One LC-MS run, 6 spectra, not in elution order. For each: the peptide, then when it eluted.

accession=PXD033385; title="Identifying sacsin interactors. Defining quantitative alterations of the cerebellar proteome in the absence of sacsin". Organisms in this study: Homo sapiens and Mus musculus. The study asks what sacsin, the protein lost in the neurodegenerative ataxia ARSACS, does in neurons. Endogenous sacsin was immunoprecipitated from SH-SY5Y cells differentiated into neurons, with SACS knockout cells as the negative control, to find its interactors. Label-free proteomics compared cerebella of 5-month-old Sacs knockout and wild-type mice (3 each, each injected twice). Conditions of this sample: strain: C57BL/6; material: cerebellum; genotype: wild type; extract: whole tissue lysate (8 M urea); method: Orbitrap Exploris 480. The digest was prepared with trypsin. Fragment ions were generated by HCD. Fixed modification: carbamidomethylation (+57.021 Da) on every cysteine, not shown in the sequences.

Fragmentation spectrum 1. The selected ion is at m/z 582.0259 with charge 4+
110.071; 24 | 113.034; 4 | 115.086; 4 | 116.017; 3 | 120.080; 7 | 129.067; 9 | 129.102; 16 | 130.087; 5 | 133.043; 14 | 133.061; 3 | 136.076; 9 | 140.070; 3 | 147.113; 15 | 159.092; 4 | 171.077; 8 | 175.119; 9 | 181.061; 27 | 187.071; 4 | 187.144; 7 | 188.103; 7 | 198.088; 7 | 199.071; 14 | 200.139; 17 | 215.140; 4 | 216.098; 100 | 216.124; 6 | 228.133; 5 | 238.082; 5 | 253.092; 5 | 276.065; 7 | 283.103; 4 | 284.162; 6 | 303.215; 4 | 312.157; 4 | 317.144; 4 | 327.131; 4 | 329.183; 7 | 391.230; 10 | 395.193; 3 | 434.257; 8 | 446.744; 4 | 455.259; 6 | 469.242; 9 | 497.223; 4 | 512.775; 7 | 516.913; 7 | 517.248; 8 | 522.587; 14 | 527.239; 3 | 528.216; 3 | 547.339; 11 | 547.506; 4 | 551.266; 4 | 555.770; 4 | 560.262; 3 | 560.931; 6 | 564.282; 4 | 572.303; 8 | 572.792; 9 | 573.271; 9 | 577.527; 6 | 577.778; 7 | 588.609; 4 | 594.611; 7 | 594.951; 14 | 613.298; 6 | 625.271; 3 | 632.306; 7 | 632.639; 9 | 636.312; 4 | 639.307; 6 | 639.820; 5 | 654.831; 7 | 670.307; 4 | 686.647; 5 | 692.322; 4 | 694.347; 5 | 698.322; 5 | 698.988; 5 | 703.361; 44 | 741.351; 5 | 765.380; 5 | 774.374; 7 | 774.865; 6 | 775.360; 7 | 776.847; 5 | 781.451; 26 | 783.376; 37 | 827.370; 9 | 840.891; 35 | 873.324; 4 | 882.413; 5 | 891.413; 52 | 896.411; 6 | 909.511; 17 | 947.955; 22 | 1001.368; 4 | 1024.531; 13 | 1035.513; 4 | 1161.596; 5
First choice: SQTNLTDCPFHDQPHLMRK
ID confidence: firm
What each peak is:
imm. H: 110.071
imm. F: 120.080
y1-H2O: 129.102
y1-NH3: 130.087
imm. C(cam): 133.043
y1: 147.113
int LT-CO: 187.144
a2: 188.103
b2-H2O: 198.088
b2-NH3: 199.071
int NL-CO: 200.139
int LT: 215.140
b2: 216.098
int NL: 228.133
int HD: 253.092
int DC: 276.065
y2: 303.215
b3: 317.144
int TNL: 329.183
y6++: 391.230
y3: 434.257
y7-NH3++: 446.744
y7++: 455.259
y11+++: 469.242
y8++: 512.775
y12+++: 522.587
b5-NH3: 527.239
y4: 547.339
y13+++: 560.931
y9-H2O++: 572.303
y9-NH3++: 572.792
prec-H2O++++: 577.527
prec-NH3++++: 577.778
y14+++: 594.611
y14+++ isotope: 594.951
int PFHDQ: 625.271
y15+++: 632.306
y15+++ isotope: 632.639
y10++: 654.831
y11++: 703.361
y12-H2O++: 774.374
y12-NH3++: 774.865
y12-NH3++ isotope: 775.360
y6: 781.451
y12++: 783.376
y13++: 840.891
y14-H2O++: 882.413
y14++: 891.413
y7: 909.511
y15++: 947.955
y8: 1024.531
y9: 1161.596
Eluted at 31.5 min

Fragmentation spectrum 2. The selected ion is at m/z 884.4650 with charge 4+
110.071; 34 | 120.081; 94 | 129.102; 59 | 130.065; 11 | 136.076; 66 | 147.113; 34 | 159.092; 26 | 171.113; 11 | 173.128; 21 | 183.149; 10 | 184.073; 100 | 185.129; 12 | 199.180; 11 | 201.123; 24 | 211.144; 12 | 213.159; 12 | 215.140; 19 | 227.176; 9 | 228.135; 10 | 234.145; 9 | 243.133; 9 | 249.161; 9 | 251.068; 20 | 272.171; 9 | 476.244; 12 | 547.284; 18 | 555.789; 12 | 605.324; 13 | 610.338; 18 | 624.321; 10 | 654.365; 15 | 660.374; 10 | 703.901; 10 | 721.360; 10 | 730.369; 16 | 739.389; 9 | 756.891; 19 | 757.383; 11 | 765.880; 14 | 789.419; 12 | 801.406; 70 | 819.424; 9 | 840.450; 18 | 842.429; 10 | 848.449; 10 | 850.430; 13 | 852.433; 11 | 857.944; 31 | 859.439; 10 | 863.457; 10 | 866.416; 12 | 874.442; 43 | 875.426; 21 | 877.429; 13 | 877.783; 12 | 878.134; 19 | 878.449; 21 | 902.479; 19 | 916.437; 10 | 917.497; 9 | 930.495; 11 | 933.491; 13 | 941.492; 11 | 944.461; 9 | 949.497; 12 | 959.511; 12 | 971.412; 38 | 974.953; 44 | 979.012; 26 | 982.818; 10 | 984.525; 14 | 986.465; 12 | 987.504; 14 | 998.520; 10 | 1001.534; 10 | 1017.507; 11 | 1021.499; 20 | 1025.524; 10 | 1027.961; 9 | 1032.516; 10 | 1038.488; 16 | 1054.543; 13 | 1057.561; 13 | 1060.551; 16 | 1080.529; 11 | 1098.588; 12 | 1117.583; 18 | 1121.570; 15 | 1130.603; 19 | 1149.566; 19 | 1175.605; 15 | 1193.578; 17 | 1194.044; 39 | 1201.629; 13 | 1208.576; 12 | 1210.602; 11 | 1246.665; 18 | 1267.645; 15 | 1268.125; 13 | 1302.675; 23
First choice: TTSHGRVGATAAVYSAAILEYLTAEVLELAGNASK
ID confidence: firm
What each peak is:
imm. H: 110.071
y1-H2O: 129.102
imm. Y: 136.076
y1: 147.113
int VGA: 228.135
y2: 234.145
y5: 476.244
y6: 547.284
b12++: 555.789
b13++: 605.324
y7: 660.374
b7-H2O: 721.360
b15++: 730.369
b7: 739.389
b16-H2O++: 756.891
b16-NH3++: 757.383
b16++: 765.880
y8: 789.419
b17++: 801.406
b9-NH3: 850.430
b18++: 857.944
b26+++: 878.449
y9: 902.479
b20++: 979.012
y10-NH3: 984.525
b11-H2O: 1021.499
b21++: 1060.551
y11: 1130.603
y12: 1201.629
b25++: 1267.645
y13: 1302.675
Eluted at 74.5 min

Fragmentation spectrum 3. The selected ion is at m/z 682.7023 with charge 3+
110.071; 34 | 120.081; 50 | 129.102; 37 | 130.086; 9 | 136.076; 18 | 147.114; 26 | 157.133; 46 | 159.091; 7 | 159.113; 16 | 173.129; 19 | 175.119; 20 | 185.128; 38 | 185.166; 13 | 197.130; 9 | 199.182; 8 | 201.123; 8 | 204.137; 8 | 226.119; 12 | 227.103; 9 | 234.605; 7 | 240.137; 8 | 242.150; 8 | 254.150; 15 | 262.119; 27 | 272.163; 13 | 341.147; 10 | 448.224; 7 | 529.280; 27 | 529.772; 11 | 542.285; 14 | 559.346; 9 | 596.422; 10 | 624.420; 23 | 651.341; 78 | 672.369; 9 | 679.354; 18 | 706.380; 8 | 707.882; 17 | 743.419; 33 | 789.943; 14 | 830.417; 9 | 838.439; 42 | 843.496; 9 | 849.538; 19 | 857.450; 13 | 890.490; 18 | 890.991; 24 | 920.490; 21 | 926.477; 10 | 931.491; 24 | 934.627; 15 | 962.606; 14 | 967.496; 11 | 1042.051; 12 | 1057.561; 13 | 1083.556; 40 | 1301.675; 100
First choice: LASVFNIPFHQINQVYR
ID confidence: firm
What each peak is:
imm. H: 110.071
imm. F: 120.081
imm. Y: 136.076
a2: 157.133
y1: 175.119
b2: 185.128
int QI: 242.150
b3-H2O: 254.150
int FN: 262.119
b3: 272.163
y8++: 529.280
y10++: 651.341
y5: 679.354
y11++: 707.882
y13++: 838.439
y7: 920.490
y15++: 931.491
y8: 1057.561
y10: 1301.675
Eluted at 67.6 min

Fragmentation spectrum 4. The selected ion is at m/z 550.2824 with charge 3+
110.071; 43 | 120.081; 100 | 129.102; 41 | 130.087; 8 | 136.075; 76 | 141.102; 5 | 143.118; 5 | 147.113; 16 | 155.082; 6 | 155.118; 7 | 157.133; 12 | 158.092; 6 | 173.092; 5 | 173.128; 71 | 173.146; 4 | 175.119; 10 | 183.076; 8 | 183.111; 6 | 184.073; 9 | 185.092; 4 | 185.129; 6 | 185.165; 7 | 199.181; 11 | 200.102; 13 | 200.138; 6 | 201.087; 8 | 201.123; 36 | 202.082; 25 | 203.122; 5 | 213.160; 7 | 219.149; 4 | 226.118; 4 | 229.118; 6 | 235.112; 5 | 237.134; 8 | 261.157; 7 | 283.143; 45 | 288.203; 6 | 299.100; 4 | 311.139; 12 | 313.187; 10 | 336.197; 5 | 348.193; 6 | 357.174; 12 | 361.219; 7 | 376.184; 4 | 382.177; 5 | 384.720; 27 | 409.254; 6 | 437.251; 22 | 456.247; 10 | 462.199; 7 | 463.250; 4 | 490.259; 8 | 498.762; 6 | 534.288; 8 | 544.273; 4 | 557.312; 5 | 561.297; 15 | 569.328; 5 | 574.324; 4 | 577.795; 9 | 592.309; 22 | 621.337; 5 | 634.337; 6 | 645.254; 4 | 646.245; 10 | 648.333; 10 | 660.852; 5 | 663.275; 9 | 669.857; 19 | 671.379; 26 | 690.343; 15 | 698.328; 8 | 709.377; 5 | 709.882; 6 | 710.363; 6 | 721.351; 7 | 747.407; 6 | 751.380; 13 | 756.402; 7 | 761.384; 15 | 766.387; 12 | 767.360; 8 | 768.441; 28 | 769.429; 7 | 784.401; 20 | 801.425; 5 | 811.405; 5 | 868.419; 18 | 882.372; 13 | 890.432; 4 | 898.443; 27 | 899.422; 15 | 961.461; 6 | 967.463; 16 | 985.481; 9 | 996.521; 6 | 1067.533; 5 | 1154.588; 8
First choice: FYALSAKFEPFSNK
ID confidence: firm
What each peak is:
imm. F: 120.081
y1-H2O: 129.102
y1-NH3: 130.087
imm. Y: 136.075
y1: 147.113
y2: 261.157
a2: 283.143
b2: 311.139
int YAL: 348.193
b3: 382.177
y8++: 498.762
b10++: 577.795
y5: 592.309
y11++: 634.337
y12-H2O++: 660.852
y12++: 669.857
y6: 721.351
y13++: 751.380
y7: 868.419
y8: 996.521
b10: 1154.588
Eluted at 56.8 min

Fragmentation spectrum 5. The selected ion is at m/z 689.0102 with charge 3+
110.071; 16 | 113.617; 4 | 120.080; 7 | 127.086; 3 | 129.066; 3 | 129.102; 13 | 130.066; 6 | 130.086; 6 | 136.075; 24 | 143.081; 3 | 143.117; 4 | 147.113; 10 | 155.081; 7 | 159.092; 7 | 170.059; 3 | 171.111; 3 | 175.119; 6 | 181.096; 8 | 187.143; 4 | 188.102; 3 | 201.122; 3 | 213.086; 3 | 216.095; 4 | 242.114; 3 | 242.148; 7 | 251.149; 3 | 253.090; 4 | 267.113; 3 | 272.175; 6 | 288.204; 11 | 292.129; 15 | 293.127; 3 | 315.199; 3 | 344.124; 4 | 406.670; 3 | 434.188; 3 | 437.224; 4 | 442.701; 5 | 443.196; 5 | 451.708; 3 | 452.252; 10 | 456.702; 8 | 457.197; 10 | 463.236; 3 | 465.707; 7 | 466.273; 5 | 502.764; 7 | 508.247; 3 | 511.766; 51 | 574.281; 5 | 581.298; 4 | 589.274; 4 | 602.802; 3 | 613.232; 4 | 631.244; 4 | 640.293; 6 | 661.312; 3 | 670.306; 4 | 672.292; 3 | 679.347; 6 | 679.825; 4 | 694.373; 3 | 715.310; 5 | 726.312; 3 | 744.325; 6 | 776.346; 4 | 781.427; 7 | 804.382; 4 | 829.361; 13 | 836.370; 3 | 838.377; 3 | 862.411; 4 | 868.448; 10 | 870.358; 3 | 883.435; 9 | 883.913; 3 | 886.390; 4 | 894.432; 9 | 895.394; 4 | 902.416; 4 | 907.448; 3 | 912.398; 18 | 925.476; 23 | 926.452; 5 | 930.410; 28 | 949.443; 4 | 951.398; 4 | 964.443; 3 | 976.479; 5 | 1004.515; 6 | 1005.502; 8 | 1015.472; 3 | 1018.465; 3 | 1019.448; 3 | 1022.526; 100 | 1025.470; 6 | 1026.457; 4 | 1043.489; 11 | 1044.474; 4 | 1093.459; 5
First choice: WLHDYNTLPGSSIDRYK
ID confidence: firm
What each peak is:
imm. H: 110.071
int PG-CO: 127.086
y1-H2O: 129.102
y1-NH3: 130.086
imm. Y: 136.075
y1: 147.113
int PG: 155.081
imm. W: 159.092
int NT-CO: 188.102
int SI: 201.122
int NT: 216.095
int PGS: 242.114
int LH: 251.149
int HD: 253.090
a2: 272.175
b6-NH3++: 406.670
b3: 437.224
b7-H2O++: 456.702
b7-NH3++: 457.197
y8++: 463.236
b7++: 465.707
y3: 466.273
y9-H2O++: 502.764
y9++: 511.766
y4: 581.298
b5: 715.310
y6: 781.427
b6: 829.361
y7: 868.448
y15++: 883.435
a7: 902.416
y8-H2O: 907.448
b7-H2O: 912.398
y8: 925.476
b7: 930.410
y9-H2O: 1004.515
y9-NH3: 1005.502
y9: 1022.526
b8-H2O: 1025.470
b8-NH3: 1026.457
b8: 1043.489
Eluted at 43.6 min

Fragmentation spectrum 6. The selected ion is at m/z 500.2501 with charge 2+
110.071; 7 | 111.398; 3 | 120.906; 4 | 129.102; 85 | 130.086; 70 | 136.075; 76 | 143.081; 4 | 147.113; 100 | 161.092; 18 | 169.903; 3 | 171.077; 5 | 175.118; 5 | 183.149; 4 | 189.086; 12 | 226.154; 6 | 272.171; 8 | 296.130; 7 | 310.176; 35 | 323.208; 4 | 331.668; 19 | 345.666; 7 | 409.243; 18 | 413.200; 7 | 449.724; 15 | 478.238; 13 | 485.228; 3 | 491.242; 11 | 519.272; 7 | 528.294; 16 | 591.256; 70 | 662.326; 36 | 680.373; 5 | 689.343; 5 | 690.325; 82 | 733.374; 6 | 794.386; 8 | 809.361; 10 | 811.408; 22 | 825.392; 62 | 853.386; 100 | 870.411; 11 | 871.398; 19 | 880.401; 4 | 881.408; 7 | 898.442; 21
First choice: TSMRDVYK
ID confidence: firm
What each peak is:
y1-H2O: 129.102
y1-NH3: 130.086
imm. Y: 136.075
y1: 147.113
a2: 161.092
b2-H2O: 171.077
b2: 189.086
b5++: 296.130
y2: 310.176
b6++: 345.666
y3: 409.243
y7++: 449.724
prec-H2O++: 491.242
b5: 591.256
a6: 662.326
y5: 680.373
b6: 690.325
y6-NH3: 794.386
y6: 811.408
a7: 825.392
b7: 853.386
y7-NH3: 881.408
y7: 898.442
Eluted at 18.3 min